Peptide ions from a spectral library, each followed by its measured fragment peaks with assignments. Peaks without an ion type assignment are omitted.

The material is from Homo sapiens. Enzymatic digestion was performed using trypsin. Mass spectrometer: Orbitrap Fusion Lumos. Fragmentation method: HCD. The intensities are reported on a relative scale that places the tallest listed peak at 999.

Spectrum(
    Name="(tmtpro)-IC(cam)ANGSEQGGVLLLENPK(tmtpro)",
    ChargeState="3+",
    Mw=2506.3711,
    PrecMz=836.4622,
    msms=[(186.087,46,"int AN"),(199.180,53,"int LL-CO"),(227.175,67,"int LL"),(243.109,53,"int ANG"),(258.108,45,"int EQ"),(274.690,70,"y2++"),(305.214,154,"tag ion"),(390.303,63,"a1"),(418.299,210,"b1"),(451.320,428,"y1"),(548.373,999,"y2"),(578.329,65,"b2"),(649.366,107,"b3"),(662.416,168,"y3"),(763.409,170,"b4"),(773.448,47,"y4-H2O"),(791.458,181,"y4"),(820.431,124,"b5"),(889.454,47,"b6-H2O"),(904.543,160,"y5"),(907.463,147,"b6"),(1017.626,79,"y6"),(1036.505,237,"b7"),(1130.711,44,"y7"),(1164.564,81,"b8"),(1221.587,42,"b9"),(1278.607,180,"b10"),(1377.676,128,"b11"),(1490.754,55,"b12"),(1491.762,63,"b12 M+1")]
)
ID confidence: very strong, 99%

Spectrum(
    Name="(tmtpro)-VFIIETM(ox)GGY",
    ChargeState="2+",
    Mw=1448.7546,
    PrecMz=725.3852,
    msms=[(136.076,87,"Y immonium"),(182.081,111,"y1"),(205.064,122,"int M(ox)G"),(239.102,39,"y2"),(249.090,81,"int TM(ox)"),(262.085,47,"int M(ox)GG"),(296.124,48,"y3"),(306.110,63,"int TM(ox)G"),(363.133,35,"int TM(ox)GG"),(376.288,57,"a1"),(379.161,36,"y4-CH4SO"),(404.283,260,"b1"),(443.159,40,"y4"),(551.352,424,"b2"),(636.441,100,"a3"),(664.436,999,"b3"),(749.525,34,"a4"),(777.520,471,"b4"),(906.563,365,"b5"),(989.599,110,"b6-H2O"),(1007.610,79,"b6")]
)
ID confidence: very strong, 99%